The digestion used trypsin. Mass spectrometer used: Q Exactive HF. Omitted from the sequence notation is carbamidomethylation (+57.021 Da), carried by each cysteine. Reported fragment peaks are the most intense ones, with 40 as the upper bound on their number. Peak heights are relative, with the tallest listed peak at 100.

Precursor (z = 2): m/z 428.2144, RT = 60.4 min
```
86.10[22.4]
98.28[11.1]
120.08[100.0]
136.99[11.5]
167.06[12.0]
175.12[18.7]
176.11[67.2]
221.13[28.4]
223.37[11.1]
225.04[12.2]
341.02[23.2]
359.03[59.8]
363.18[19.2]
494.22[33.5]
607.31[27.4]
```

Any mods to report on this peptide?
Nope.

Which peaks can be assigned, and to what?
175.12: y(1)
363.18: y(3)
494.22: y(4)
607.31: y(5)
221.13: a(2)
86.10: immonium L/I
120.08: immonium F

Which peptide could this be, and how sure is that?
FTIMMGR
Est. probability: 99%

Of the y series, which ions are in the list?
y1, y3, y4 and y5.